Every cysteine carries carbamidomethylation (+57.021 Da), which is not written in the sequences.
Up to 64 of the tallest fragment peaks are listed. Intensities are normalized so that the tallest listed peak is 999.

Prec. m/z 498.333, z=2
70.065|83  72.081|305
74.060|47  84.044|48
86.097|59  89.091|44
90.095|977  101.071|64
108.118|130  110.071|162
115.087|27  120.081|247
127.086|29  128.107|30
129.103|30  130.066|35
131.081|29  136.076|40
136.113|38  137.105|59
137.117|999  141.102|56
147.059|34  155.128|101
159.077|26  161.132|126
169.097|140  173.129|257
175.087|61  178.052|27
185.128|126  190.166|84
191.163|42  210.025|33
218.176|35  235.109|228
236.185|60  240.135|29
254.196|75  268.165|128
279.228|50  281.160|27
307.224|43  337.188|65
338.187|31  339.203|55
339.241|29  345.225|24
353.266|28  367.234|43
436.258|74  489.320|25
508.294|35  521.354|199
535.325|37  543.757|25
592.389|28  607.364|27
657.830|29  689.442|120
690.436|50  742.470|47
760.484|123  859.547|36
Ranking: {"K(+8)VAPAPAVVK(+8)": 0.99}
PTMs: a heavy SILAC label on K1 and a heavy SILAC label on K10 | Formula: C34[13C]12H82N8[15N]4O11 | Theoretical neutral mass: 994.6510 Da | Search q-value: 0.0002 | Organism: Homo sapiens | Measured neutral mass: 994.651 Da | Order not fixed by the main ion series: P6-A7
Marked peaks:
70.065|83[P immonium]  72.081|305[V immonium]
74.060|47[n/a]  84.044|48[n/a]
86.097|59[n/a]  89.091|44[n/a]
90.095|977[n/a]  101.071|64[n/a]
108.118|130[n/a]  110.071|162[n/a]
115.087|27[n/a]  120.081|247[n/a]
127.086|29[n/a]  128.107|30[n/a]
129.103|30[n/a]  130.066|35[n/a]
131.081|29[n/a]  136.076|40[n/a]
136.113|38[n/a]  137.105|59[n/a]
137.117|999[y1-18]  141.102|56[n/a]
147.059|34[n/a]  155.128|101[y1]
159.077|26[n/a]  161.132|126[n/a]
169.097|140[n/a]  173.129|257[n/a]
175.087|61[n/a]  178.052|27[n/a]
185.128|126[n/a]  190.166|84[n/a]
191.163|42[n/a]  210.025|33[n/a]
218.176|35[b2-18]  235.109|228[n/a]
236.185|60[b2]  240.135|29[int. APA]
254.196|75[y2]  268.165|128[int. VAP]
279.228|50[a3]  281.160|27[n/a]
307.224|43[b3]  337.188|65[int. APAP]
338.187|31[n/a]  339.203|55[int. VAPA]
339.241|29[n/a]  345.225|24[y7^2+]
353.266|28[y3]  367.234|43[int. PAVV]
436.258|74[int. PAPAV]  489.320|25[prec-18^2+]
508.294|35[n/a]  521.354|199[y5]
535.325|37[int. PAPAVV]  543.757|25[n/a]
592.389|28[y6]  607.364|27[n/a]
657.830|29[n/a]  689.442|120[y7]
690.436|50[n/a]  742.470|47[b8]
760.484|123[y8]  859.547|36[y9]

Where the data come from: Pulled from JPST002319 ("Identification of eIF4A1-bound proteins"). Sample origin: Homo sapiens. Conditions of this sample: strain: HEK293; material: cells; extract: streptavidin pulldown; silac mix: light naive cells vs heavy SBP-tagged eIF4A1-expressing cells. Digestion: trypsin. The instrument in this experiment was Q Exactive.